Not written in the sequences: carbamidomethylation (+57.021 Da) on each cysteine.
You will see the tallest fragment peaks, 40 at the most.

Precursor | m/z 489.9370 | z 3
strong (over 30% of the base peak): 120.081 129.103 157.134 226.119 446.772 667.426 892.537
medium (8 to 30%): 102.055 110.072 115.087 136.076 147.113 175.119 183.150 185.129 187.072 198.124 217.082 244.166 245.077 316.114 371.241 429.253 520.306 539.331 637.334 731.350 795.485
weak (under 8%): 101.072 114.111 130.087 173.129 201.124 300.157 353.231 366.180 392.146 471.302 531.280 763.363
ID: LADEFPQPVRPAK (99%)
PTMs: none; Calculated mass: 1466.7882 Da; Error: +0.7 ppm; Share of listed intensity explained: 76%; From protein: Uncharacterized protein C11orf96 (C11orf96, Q7Z7L8); Location: 25-37; Organism: Homo sapiens; Observed mass: 1466.789 Da
Identified fragments: 667.426: y6 | 892.537: y8 | 129.103: y1-H2O | 226.119: PQ internal | 120.081: immonium F | 157.134: a2 | 446.772: y8^2 | 245.077: DE internal | 316.114: ADE internal | 185.129: b2 | 187.072: AD internal | 147.113: y1 | 102.055: immonium E | 217.082: DE-CO internal | 520.306: y9^2 | 795.485: y7 | 198.124: PQ-CO internal | 130.087: y1-NH3 | 101.072: immonium Q | 392.146: DEF internal | 471.302: y4 | 300.157: b3 | 201.124: y2-NH3 | 353.231: PVR internal

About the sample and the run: Sample species: Homo sapiens. Sample details: material: kidney tissue; method: LC-MS/MS, Q Exactive HF. Spectra were acquired by HCD fragmentation.